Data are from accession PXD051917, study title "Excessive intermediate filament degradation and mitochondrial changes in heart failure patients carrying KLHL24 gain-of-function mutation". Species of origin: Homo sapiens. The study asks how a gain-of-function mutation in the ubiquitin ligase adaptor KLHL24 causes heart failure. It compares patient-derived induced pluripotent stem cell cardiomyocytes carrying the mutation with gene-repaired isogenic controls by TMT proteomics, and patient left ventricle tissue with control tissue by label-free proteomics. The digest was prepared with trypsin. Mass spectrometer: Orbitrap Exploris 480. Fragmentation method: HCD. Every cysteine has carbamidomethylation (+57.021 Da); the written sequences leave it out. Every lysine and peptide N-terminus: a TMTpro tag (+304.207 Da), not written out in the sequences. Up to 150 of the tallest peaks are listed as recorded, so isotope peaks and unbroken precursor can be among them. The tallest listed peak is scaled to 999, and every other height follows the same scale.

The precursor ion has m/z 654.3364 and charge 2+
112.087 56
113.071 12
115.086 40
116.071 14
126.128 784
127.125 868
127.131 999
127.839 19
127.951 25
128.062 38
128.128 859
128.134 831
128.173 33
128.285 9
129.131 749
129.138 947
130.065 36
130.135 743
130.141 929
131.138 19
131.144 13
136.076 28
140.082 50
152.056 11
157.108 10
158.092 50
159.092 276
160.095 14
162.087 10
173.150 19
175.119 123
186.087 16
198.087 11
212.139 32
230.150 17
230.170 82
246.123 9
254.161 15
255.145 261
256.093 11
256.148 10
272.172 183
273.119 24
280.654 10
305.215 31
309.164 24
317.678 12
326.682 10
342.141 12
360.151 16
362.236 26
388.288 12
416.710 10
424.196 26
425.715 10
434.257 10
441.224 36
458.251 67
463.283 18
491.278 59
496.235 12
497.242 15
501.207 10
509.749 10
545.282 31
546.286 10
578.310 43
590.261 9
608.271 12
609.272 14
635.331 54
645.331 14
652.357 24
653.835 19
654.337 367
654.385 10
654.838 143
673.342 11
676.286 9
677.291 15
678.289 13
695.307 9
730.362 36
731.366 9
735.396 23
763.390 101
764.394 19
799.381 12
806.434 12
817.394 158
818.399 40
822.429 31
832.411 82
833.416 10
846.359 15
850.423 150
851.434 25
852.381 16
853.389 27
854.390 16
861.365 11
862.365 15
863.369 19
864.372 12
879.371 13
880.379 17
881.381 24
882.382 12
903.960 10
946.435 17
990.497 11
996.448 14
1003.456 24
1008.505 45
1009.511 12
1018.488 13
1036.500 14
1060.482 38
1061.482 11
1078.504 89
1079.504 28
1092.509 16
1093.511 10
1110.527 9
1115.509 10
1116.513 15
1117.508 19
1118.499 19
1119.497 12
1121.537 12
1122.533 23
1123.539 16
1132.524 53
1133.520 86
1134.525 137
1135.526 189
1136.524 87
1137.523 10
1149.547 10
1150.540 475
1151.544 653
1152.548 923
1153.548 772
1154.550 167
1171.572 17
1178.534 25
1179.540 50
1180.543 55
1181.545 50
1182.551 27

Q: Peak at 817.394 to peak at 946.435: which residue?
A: Here the gap is 129.041, a match for glutamate (E) with its residue mass of 129.043.

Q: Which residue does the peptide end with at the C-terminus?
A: The residue is arginine (R).

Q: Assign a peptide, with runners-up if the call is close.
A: GESGQSWPR (prob. 99%)

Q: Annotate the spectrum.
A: 112.087 -> imm. R-NH3, 126.128 -> reporter ion, 127.125 -> reporter ion, 127.131 -> reporter ion, 128.128 -> reporter ion, 128.134 -> reporter ion, 129.131 -> reporter ion, 129.138 -> reporter ion, 130.135 -> reporter ion, 130.141 -> reporter ion, 131.138 -> reporter ion, 131.144 -> reporter ion, 157.108 -> y1-H2O, 158.092 -> y1-NH3, 159.092 -> imm. W, 160.095 -> imm. W isotope, 175.119 -> y1, 254.161 -> y2-H2O, 255.145 -> y2-NH3, 256.148 -> y2-NH3 isotope, 272.172 -> y2, 273.119 -> internal-SGQ, 305.215 -> tag ion, 360.151 -> internal-SGQS, 362.236 -> b1, 441.224 -> y3-NH3, 458.251 -> y3, 463.283 -> a2, 491.278 -> b2, 545.282 -> y4, 546.286 -> y4 isotope, 578.310 -> b3, 635.331 -> b4, 645.331 -> precursor-H2O++, 654.337 -> precursor++, 654.838 -> precursor++ isotope, 673.342 -> y5, 730.362 -> y6, 731.366 -> y6 isotope, 735.396 -> a5, 763.390 -> b5, 764.394 -> b5 isotope, 799.381 -> y7-H2O, 817.394 -> y7, 818.399 -> y7 isotope, 822.429 -> a6, 832.411 -> b6-H2O, 833.416 -> b6-H2O isotope, 850.423 -> b6, 851.434 -> b6 isotope, 946.435 -> y8, 1008.505 -> a7, 1009.511 -> a7 isotope, 1018.488 -> b7-H2O, 1036.500 -> b7